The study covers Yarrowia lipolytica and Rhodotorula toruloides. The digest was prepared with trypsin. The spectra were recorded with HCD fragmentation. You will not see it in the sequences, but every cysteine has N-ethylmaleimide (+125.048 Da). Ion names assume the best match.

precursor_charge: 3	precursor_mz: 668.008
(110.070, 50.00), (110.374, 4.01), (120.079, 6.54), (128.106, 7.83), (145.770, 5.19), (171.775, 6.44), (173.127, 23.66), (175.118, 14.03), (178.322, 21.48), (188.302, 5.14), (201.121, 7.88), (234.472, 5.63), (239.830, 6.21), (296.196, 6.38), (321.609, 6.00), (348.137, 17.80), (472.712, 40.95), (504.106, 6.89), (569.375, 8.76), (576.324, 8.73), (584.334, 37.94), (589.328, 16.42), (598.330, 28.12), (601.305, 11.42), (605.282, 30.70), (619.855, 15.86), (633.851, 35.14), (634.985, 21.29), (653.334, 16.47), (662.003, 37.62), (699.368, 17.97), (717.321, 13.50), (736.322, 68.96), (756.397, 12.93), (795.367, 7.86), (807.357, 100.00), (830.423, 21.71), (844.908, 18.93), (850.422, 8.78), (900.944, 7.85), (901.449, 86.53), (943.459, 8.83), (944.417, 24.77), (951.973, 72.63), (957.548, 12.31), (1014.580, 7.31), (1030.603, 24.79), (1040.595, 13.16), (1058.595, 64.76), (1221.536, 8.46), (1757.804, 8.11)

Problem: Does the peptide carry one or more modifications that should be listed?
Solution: Nope.

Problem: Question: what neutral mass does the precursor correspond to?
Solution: The value is 2001.002 Da, the product of (m/z − 1.00728) and 3.

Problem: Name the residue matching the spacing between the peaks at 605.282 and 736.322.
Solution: A difference of 131.040 is observed; it matches methionine (M), residue mass 131.040.

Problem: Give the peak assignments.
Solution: y(1) +R at 175.118 | y(5) at 605.282 | y(6) +M at 736.322 | y(7) +A at 807.357 | y(8) +H at 944.417 | y(8)^2+ at 472.712 | y(13)^2+ at 717.321 | y(14)^2+ +R at 795.367 | y(15)^2+ +V at 844.908 | y(16)^2+ +L at 901.449 | y(16)^3+ at 601.305 | y(17)^2+ +T at 951.973 | y(17)^3+ at 634.985 | b(2) +VT at 201.121 | b(5) +LVR at 569.375 | b(9) at 957.548 | b(10) +T at 1058.595 | b(11)^2+ +H at 598.330 | b(12)^2+ +A at 633.851 | b(13)^2+ +M at 699.368 | b(14)^2+ +N at 756.397 | b(16)^2+ +MG at 850.422 | y(17)-NH3^2+ at 943.459 | b(3)-H2O at 296.196 | b(10)-H2O at 1040.595 | b(11)-H2O^2+ at 589.328 | a(2) at 173.127 | a(10) at 1030.603 | prec-H2O^3+ at 662.003 | Imm-H at 110.070 | Imm-F at 120.079

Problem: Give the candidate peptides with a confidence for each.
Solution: VTLVRPGFSTHAMNMGQR (prob. 0.99)